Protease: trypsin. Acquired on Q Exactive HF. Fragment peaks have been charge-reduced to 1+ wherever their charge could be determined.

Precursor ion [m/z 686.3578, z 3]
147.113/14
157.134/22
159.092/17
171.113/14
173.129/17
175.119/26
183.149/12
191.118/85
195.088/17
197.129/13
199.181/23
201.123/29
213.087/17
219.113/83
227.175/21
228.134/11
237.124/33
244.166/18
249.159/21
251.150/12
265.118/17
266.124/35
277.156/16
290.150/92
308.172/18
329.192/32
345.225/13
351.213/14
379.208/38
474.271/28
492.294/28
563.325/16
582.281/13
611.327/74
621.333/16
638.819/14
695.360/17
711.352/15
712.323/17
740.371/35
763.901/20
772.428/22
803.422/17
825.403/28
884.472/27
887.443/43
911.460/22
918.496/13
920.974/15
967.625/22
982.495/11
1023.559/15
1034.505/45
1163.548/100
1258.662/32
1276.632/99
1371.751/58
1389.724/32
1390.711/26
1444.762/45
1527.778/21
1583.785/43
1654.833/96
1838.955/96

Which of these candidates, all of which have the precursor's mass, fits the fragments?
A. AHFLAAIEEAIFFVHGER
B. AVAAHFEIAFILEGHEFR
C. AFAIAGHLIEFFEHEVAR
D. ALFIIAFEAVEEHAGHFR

Answer: C
The number of matched b and y ions is 3 for A, 3 for B, 19 for C and 1 for D.

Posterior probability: 99%
Peak identities: 1163.548 y9 | 1276.632 y10 | 1654.833 y14 | 1838.955 y16 | 290.150 b3 | 191.118 a2 | 219.113 b2 | 611.327 y5 | 1034.505 y8 | 887.443 y7 | 379.208 int(IAGH) | 740.371 y6 | 266.124 int(AGH) | 1389.724 y11 | 474.271 b5 | 884.472 y15(2+) | 175.119 y1 | 199.181 int(LI-28) | 911.460 y16-17(2+) | 227.175 int(LI) | 308.172 int(GHL) | 195.088 int(GH) | 695.360 y11(2+) | 1023.559 b10 | 171.113 int(VA) | 638.819 y10(2+) | 345.225 y3 | 582.281 y9(2+) | 251.150 int(HL)